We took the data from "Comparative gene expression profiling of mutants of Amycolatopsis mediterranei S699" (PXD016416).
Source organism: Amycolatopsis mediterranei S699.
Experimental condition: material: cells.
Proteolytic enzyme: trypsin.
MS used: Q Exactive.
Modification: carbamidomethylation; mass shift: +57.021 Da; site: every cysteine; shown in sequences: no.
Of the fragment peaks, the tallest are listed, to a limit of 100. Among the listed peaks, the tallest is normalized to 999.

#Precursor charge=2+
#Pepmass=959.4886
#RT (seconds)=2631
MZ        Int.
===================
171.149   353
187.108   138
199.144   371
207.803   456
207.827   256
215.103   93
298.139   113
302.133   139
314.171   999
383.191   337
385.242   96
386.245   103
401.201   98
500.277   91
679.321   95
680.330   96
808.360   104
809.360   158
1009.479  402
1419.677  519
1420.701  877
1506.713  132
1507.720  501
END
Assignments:
m/z 171.149: a2
m/z 199.144: b2
m/z 298.139: internal PEA
m/z 302.133: internal DVS
m/z 314.171: b3
m/z 385.242: internal ALTV
m/z 401.201: internal VDVS
m/z 500.277: b5
m/z 679.321: y7
m/z 808.360: y8
Potential peptides: {"VVDVSPEALTVEATGTSDK": "90%"}
Elemental formula: C81H136N20O33; Calculated mass: 1916.9579 Da; Precursor error: +2.5 ppm; Intensity explained: 38%; Cleavages seen: 5 of 18; Neutral mass: 1916.963 Da; Order not shown by the fragments: V4-S5, P6-V11, A13-K19